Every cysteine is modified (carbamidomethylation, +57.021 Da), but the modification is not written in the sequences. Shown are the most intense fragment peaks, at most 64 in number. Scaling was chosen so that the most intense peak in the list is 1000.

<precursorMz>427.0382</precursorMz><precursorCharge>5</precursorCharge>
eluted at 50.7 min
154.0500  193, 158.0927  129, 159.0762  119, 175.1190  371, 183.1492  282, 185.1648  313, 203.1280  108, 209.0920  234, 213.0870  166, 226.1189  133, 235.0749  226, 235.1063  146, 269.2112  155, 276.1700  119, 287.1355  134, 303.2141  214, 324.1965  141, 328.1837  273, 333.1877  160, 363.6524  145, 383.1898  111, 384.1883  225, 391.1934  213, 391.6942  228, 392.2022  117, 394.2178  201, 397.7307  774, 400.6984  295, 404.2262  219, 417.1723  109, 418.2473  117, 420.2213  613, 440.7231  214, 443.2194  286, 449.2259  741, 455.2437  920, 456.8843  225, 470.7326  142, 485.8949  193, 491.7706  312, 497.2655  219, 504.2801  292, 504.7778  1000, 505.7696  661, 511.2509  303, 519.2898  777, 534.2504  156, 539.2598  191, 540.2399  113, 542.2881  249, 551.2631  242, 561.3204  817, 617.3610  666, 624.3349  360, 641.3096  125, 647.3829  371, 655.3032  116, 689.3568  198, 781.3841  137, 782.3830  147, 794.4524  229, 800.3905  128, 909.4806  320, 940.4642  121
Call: NKEGNKEPILVDFKTDRK (secure, 99%)
Modified residues: none
Explained intensity: 46%
Bond coverage: 10 of 17
Organism: Homo sapiens
Observed mass: 2130.155 Da
Order not fixed by the main ion series: K2-E7, T15-D16, R17-K18
Identified fragments:
154.0500  193 [?], 158.0927  129 [?], 159.0762  119 [?], 175.1190  371 [?], 183.1492  282 [?], 185.1648  313 [?], 203.1280  108 [?], 209.0920  234 [?], 213.0870  166 [?], 226.1189  133 [b2-NH3], 235.0749  226 [?], 235.1063  146 [?], 269.2112  155 [?], 276.1700  119 [internal FK], 287.1355  134 [?], 303.2141  214 [y2], 324.1965  141 [y5 2+], 328.1837  273 [?], 333.1877  160 [?], 363.6524  145 [?], 383.1898  111 [?], 384.1883  225 [?], 391.1934  213 [?], 391.6942  228 [b7-H2O 2+], 392.2022  117 [?], 394.2178  201 [?], 397.7307  774 [y6 2+], 400.6984  295 [b7 2+], 404.2262  219 [y17 5+], 417.1723  109 [?], 418.2473  117 [?], 420.2213  613 [?], 440.7231  214 [?], 443.2194  286 [?], 449.2259  741 [b8 2+], 455.2437  920 [y7 2+], 456.8843  225 [?], 470.7326  142 [?], 485.8949  193 [?], 491.7706  312 [?], 497.2655  219 [?], 504.2801  292 [?], 504.7778  1000 [y8 2+], 505.7696  661 [b9 2+], 511.2509  303 [?], 519.2898  777 [y4], 534.2504  156 [?], 539.2598  191 [?], 540.2399  113 [?], 542.2881  249 [?], 551.2631  242 [?], 561.3204  817 [y9 2+], 617.3610  666 [?], 624.3349  360 [?], 641.3096  125 [?], 647.3829  371 [y5], 655.3032  116 [?], 689.3568  198 [?], 781.3841  137 [?], 782.3830  147 [b7-H2O], 794.4524  229 [y6], 800.3905  128 [b7], 909.4806  320 [y7], 940.4642  121 [?]

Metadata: The sample originates from Homo sapiens. Experimental condition: strain: HEK293T; material: cells. The digestion used trypsin. Fragmented using HCD.